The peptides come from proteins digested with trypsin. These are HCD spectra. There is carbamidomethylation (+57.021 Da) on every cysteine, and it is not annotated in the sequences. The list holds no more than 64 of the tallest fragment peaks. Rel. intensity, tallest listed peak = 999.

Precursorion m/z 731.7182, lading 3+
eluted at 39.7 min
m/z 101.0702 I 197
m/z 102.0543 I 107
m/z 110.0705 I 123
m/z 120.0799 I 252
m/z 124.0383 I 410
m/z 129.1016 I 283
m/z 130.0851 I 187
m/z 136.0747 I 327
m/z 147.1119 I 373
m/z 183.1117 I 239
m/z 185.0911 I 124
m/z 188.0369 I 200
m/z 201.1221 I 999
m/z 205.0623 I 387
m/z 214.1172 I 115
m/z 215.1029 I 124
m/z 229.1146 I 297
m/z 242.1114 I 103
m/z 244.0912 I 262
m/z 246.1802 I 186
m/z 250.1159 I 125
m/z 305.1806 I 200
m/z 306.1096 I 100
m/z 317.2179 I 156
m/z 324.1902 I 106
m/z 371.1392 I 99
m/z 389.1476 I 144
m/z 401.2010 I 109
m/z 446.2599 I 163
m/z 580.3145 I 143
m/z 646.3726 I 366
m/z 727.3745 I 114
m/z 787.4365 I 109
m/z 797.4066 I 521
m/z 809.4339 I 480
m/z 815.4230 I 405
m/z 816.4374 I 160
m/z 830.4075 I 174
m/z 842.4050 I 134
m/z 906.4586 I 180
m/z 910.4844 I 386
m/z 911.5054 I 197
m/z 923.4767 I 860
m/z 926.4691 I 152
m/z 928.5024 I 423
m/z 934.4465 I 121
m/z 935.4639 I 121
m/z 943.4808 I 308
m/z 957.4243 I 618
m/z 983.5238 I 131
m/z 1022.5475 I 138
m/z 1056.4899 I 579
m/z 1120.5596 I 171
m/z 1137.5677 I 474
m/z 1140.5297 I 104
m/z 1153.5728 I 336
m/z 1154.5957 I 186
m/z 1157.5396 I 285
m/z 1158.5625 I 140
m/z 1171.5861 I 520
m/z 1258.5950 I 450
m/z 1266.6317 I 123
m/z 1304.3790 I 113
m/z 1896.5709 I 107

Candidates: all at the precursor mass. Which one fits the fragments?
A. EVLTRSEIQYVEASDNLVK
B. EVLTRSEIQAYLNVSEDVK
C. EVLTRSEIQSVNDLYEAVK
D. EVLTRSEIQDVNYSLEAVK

(D)

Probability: 0.99
Peak assignments: [(201.1221, "a(2)"), (923.4767, "y(8)"), (797.4066, "b(7)-H2O"), (1171.5861, "b(10)"), (809.4339, "y(7)"), (1137.5677, "y(10)"), (928.5024, "b(8)"), (815.4230, "b(7)"), (910.4844, "b(8)-H2O"), (147.1119, "y(1)"), (646.3726, "y(6)"), (1153.5728, "b(10)-H2O"), (136.0747, "imm(Y)"), (229.1146, "b(2)"), (129.1016, "y(1)-H2O"), (244.0912, "QD internal"), (101.0702, "imm(Q)"), (130.0851, "y(1)-NH3"), (246.1802, "y(2)"), (906.4586, "y(8)-NH3"), (446.2599, "y(4)"), (317.2179, "y(3)"), (926.4691, "y(16)(2+)"), (1022.5475, "y(9)"), (215.1029, "DV internal"), (214.1172, "VN internal"), (401.2010, "SLEA internal"), (102.0543, "a(1)"), (324.1902, "b(3)-H2O")]